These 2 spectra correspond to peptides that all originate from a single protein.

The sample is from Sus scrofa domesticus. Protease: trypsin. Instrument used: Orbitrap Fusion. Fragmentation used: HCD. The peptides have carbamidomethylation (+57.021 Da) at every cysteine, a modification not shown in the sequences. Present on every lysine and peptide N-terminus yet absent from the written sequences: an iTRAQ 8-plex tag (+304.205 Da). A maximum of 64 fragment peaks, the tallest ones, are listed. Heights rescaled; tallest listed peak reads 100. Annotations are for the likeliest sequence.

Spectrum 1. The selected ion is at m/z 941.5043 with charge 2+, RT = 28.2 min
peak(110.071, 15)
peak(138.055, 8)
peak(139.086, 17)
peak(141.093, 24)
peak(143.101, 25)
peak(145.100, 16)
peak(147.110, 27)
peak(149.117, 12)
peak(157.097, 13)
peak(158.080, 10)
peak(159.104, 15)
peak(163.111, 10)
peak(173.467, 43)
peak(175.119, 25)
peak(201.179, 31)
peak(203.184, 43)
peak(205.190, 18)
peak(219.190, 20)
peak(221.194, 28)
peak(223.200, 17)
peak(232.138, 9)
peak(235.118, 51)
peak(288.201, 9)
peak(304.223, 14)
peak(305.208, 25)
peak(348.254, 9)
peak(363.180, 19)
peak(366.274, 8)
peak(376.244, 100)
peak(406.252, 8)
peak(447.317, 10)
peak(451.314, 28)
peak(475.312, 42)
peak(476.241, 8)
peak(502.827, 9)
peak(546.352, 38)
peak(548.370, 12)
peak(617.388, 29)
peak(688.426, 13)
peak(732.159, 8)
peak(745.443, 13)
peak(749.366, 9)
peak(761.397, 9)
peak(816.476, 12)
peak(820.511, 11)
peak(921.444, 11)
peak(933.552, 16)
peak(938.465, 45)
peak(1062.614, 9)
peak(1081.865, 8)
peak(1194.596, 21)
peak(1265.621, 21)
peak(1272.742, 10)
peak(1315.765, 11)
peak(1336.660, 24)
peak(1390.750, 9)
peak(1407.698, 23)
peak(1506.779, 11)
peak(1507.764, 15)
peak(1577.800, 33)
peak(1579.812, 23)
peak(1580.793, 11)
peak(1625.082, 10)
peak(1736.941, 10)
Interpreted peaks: y1 (175.119), a1 (348.254), b1 (376.244), a2 (447.317), b2 (475.312), b3 (546.352), b4 (617.388), b5 (688.426), b6 (745.443), b7 (816.476), y9-NH3 (921.444), y9 (938.465), y12 (1194.596), y13 (1265.621), y14 (1336.660), y15 (1407.698), y16 (1506.779)
Best hit: AVAAAGAQPPASQGPER
Est. probability: 99%

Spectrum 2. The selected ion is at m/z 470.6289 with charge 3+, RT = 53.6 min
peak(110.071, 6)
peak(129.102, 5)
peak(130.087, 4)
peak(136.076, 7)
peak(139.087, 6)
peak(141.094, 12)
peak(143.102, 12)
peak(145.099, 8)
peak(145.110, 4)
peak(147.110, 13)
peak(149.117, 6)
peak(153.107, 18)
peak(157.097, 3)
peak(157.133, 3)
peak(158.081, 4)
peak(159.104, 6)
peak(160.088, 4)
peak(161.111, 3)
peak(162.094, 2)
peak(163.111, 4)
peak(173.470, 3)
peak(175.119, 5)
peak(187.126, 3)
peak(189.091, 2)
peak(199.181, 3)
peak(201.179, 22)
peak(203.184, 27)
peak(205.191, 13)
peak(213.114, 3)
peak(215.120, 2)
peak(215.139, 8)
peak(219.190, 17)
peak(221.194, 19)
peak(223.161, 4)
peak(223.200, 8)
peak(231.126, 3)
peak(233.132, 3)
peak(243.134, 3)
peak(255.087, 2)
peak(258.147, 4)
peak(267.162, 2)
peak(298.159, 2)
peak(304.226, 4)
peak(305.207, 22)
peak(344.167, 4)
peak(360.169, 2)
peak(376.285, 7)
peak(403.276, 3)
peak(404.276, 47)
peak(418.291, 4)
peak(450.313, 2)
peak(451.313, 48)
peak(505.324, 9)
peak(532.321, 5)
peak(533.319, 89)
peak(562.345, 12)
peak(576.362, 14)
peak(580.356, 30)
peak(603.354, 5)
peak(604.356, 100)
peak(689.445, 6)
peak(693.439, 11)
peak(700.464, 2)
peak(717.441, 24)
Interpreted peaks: int LE-CO (215.139), int LE (243.134), whole tag (305.207), a1 (376.285), b1 (404.276), y1 (451.313), a2 (505.324), b2 (533.319), y2-H2O (562.345), a3 (576.362), y2 (580.356), b3 (604.356), a4 (689.445), y3 (693.439), b4 (717.441)
Best hit: VEAILEK
Est. probability: 99%

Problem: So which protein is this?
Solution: BAG family molecular chaperone regulator 3 (BAG3, A0A0B8RTW8).

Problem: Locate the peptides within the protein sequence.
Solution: AVAAAGAQPPASQGPER (156-172), VEAILEK (427-433).

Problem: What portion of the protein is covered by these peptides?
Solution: 24 of 574 amino acid residues (4%).